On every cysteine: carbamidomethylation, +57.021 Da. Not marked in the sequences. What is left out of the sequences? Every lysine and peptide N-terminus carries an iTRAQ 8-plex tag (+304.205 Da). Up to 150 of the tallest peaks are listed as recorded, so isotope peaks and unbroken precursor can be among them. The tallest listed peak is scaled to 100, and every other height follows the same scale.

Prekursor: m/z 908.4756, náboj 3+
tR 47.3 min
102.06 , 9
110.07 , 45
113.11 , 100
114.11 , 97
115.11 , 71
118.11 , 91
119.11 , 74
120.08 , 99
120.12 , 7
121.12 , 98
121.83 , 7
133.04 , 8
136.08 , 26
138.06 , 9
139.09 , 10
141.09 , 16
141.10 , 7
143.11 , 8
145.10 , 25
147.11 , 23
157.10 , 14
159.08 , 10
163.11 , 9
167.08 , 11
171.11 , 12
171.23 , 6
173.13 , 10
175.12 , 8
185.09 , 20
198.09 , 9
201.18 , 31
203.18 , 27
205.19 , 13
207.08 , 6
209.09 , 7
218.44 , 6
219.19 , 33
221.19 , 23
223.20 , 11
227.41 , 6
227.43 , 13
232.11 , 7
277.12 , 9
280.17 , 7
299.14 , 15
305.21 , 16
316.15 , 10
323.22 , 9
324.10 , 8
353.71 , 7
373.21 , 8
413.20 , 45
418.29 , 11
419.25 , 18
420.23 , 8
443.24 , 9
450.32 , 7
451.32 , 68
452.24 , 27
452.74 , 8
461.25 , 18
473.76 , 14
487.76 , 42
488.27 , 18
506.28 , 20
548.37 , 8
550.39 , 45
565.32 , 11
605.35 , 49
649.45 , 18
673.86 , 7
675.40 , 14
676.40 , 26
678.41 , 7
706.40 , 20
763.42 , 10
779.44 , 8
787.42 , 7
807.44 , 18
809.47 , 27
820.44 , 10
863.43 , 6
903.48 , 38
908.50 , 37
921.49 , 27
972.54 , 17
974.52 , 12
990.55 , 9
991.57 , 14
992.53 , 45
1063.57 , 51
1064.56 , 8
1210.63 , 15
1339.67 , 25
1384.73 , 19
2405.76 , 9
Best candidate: NSVTGGTAAFEPSLDYCVVK, probability 0.99
Modified residues: only the fixed ones
Elemental formula: C106[13C]14H191N29[15N]2O38S
Precursor mass error: -1.8 ppm
Explained intensity: 57%
Bonds covered: 16 of 19
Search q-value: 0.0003
Measured neutral mass: 2722.405 Da
Interpreted peaks: immonium E 102.06, tag reporter 113.11, tag reporter 114.11, tag reporter 115.11, tag reporter 118.11, tag reporter 119.11, tag reporter 120.12, tag reporter 121.12, immonium C(cam) 133.04, immonium Y 136.08, intact tag 305.21, internal SLD 316.15, internal PSLD 413.20, b1 419.25, y1 451.32, b2-H2O 488.27, b2 506.28, y2 550.39, b3 605.35, y3 649.45, a4 678.41, b4 706.40, b5 763.42, y4 809.47, b6 820.44, b7-H2O 903.48, b7 921.49, y5 972.54, b8-H2O 974.52, b8 992.53, b9 1063.57, b9 iso1 1064.56, b10 1210.63, b11 1339.67, y9 1384.73

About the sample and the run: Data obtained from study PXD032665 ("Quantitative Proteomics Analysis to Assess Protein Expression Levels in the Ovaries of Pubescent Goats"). The sample was prepared from Capra hircus. Recorded for this sample: strain: Anhui white goat; material: ovary; itraq mix: prepubertal and pubertal ovaries. Proteolysis: trypsin. Acquisition instrument: Q Exactive HF.